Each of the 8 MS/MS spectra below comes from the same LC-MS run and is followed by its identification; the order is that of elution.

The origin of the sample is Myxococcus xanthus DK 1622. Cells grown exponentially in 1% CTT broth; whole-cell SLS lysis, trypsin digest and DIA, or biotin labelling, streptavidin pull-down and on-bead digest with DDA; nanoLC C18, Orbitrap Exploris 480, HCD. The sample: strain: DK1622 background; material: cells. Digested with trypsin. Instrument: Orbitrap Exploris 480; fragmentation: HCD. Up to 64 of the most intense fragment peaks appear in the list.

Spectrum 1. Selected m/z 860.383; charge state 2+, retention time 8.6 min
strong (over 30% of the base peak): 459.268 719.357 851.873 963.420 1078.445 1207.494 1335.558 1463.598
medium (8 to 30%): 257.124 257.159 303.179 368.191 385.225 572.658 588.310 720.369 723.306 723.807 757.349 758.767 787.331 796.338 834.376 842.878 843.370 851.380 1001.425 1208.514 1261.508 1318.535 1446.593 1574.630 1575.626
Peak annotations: 257.12 (QQ internal) | 257.16 (b2) | 303.18 (y2) | 368.19 (b3-NH3) | 385.23 (b3) | 459.27 (y4) | 588.31 (y5) | 719.36 (y6) | 723.31 (y12-H2O^2+) | 723.81 (y12-NH3^2+) | 757.35 (b6) | 787.33 (y13-H2O^2+) | 796.34 (y13^2+) | 834.38 (y7) | 851.38 (prec-H2O^2+) | 851.87 (prec-NH3^2+) | 963.42 (y8) | 1001.43 (b8) | 1078.45 (y9) | 1207.49 (y10) | 1261.51 (b10) | 1318.54 (b11) | 1335.56 (y11) | 1446.59 (y12-NH3) | 1463.60 (y12) | 1574.63 (y13-NH3) | 1575.63 (y13-NH3 isotope)
Potential peptides: {"KQQQEDEDMEGVQR": "confident, 99%"}
PTMs: none
Protein's organism: Myxococcus xanthus

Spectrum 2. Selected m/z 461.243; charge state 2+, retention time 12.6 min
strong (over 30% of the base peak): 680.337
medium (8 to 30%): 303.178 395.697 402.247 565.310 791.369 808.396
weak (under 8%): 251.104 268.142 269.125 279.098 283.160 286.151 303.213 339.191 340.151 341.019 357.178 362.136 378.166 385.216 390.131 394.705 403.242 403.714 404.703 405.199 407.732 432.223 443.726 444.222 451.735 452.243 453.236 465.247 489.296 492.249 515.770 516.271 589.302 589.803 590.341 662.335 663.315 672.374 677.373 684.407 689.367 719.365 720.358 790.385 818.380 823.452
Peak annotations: 251.10 (DY-CO internal) | 279.10 (DY internal) | 283.16 (y4^2+) | 286.15 (y2-NH3) | 303.18 (y2) | 340.15 (b3-NH3) | 357.18 (b3) | 378.17 (DYV internal) | 385.22 (y3-NH3) | 395.70 (y6-H2O^2+) | 402.25 (y3) | 404.70 (y6^2+) | 452.24 (prec-H2O^2+) | 565.31 (y4) | 663.32 (y5-NH3) | 680.34 (y5) | 790.39 (y6-H2O) | 791.37 (y6-NH3) | 808.40 (y6)
Potential peptides: {"LQDYVQR": "confident, 99%"}
PTMs: none
Protein's organism: Myxococcus xanthus

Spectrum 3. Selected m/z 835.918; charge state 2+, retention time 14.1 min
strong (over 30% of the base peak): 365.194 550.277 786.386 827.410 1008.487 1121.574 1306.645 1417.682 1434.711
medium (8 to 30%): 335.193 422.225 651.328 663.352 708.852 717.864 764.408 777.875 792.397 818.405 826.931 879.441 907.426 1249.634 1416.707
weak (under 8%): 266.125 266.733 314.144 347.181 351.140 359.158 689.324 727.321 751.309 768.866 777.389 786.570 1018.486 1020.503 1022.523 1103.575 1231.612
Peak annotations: 266.13 (HQ internal) | 314.14 (QGQ internal) | 335.19 (y3) | 347.18 (b3-H2O) | 365.19 (b3) | 422.23 (y4) | 550.28 (b5) | 651.33 (y6) | 663.35 (b6) | 708.85 (y13-H2O^2+) | 717.86 (y13^2+) | 764.41 (y7) | 777.39 (y14-H2O^2+) | 777.88 (y14-NH3^2+) | 786.39 (y14^2+) | 792.40 (b7) | 826.93 (prec-H2O^2+) | 827.41 (prec-NH3^2+) | 879.44 (y8) | 907.43 (b8) | 1008.49 (y9) | 1020.50 (b9) | 1103.58 (y10-H2O) | 1121.57 (b10) | 1231.61 (b11-H2O) | 1249.63 (b11) | 1306.65 (y12) | 1416.71 (y13-H2O) | 1417.68 (y13-NH3) | 1434.71 (y13)
Potential peptides: {"VHQGQIEDLTQSTSK": "confident, 99%"}
PTMs: none
Protein's organism: Myxococcus xanthus

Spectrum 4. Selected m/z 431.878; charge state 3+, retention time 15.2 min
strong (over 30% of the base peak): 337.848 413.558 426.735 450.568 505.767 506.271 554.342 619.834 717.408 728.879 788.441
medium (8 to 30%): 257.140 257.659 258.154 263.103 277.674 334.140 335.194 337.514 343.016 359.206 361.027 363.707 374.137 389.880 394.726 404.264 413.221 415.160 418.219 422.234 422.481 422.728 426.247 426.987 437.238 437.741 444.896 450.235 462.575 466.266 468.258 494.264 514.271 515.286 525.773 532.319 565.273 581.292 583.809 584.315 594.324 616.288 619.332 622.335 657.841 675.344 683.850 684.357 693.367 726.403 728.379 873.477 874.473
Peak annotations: 277.67 (y5^2+) | 359.21 (y6^2+) | 394.73 (y7^2+) | 468.26 (y8^2+) | 525.77 (y9^2+) | 554.34 (y5) | 581.29 (y10-H2O^2+) | 717.41 (y6) | 788.44 (y7)
Potential peptides: {"GGEDFAYPRPGK": "fairly confident, 90%"}
PTMs: none
Protein's organism: Myxococcus xanthus

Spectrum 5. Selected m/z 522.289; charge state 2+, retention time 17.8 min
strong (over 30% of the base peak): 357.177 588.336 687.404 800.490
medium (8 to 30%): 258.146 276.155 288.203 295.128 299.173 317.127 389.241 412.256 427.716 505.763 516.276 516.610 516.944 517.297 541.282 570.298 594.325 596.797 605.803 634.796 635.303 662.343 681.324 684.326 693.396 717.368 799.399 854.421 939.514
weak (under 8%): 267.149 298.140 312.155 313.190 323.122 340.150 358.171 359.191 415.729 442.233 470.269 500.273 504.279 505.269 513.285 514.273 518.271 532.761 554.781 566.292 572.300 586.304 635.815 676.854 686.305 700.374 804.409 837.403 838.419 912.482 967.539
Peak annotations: 258.15 (y2-H2O) | 276.16 (y2) | 299.17 (VAQ internal) | 340.15 (b3-NH3) | 357.18 (b3) | 389.24 (y3) | 412.26 (IVAQ internal) | 442.23 (AQIE internal) | 500.27 (y4-NH3) | 513.29 (prec-H2O^2+) | 517.30 (y4) | 588.34 (y5) | 687.40 (y6) | 800.49 (y7)
Potential peptides: {"NEIVAQIEK": "confident, 99%"}
PTMs: none
Protein's organism: Myxococcus xanthus

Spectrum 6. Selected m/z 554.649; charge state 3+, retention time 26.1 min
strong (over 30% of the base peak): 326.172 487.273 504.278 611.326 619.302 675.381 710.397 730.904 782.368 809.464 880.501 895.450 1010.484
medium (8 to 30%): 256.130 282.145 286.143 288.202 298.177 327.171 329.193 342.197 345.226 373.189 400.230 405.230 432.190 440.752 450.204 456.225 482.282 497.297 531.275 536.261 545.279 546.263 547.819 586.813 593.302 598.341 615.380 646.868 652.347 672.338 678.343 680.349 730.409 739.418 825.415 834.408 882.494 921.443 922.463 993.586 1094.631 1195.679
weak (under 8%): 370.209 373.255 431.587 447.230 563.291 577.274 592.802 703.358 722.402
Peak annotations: 256.13 (GPT internal) | 288.20 (y2) | 345.23 (y3) | 370.21 (b4) | 405.23 (y7^2+) | 440.75 (y8^2+) | 482.28 (y4) | 497.30 (y9^2+) | 547.82 (y10^2+) | 598.34 (y11^2+) | 611.33 (y5) | 646.87 (y12^2+) | 675.38 (y13^2+) | 710.40 (y6) | 730.41 (y14-H2O^2+) | 730.90 (y14-NH3^2+) | 739.42 (y14^2+) | 809.46 (y7) | 880.50 (y8) | 993.59 (y9) | 1094.63 (y10) | 1195.68 (y11)
Potential peptides: {"ALQGPTTLAVVEHGLR": "confident, 99%"}
PTMs: none
Protein's organism: Myxococcus xanthus

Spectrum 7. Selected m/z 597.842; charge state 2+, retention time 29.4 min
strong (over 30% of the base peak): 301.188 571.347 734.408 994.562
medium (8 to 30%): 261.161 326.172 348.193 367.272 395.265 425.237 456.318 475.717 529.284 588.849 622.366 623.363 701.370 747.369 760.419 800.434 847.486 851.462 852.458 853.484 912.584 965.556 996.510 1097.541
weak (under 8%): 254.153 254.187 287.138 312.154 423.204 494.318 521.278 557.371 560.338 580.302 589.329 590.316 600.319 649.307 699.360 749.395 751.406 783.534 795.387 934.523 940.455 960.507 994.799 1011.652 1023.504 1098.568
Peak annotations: 326.17 (PVE internal) | 348.19 (b3) | 521.28 (FLYP internal) | 571.35 (y5) | 589.33 (prec-NH3^2+) | 734.41 (y6) | 847.49 (y7) | 994.56 (y8)
Potential peptides: {"TVFLYPVEVK": "fairly confident, 90%"}
PTMs: none
Protein's organism: Myxococcus xanthus

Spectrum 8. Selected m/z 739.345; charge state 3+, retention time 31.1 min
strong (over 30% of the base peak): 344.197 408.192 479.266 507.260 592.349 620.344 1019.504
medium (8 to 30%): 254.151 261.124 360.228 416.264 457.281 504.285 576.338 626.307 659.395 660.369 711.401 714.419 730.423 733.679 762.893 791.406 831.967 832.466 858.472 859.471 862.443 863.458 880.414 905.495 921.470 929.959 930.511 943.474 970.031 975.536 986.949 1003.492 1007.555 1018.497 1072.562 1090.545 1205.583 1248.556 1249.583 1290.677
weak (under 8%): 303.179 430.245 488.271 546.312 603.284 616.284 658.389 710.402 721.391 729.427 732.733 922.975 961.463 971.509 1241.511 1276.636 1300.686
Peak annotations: 479.27 (y8-H2O^2+) | 488.27 (y8^2+) | 660.37 (y5) | 733.68 (prec-NH3^3+) | 762.89 (y13^2+) | 791.41 (y6) | 862.44 (y7) | 975.54 (y8) | 986.95 (y17^2+) | 1072.56 (y9-H2O) | 1090.55 (y9) | 1241.51 (b11) | 1290.68 (y11)
Potential peptides: {"DKSDDMYASIDLAMDKIER": "fairly confident, 90%"}
PTMs: none
Protein's organism: Myxococcus xanthus
Likely co-fragmented peptide: LSAWC[+57.0215]EALELGAR/2 at m/z 738.37, with 303.18 (y3) | 416.26 (y4) | 658.39 (y6) | 729.43 (y7) | 858.47 (y8) | 1018.50 (y9)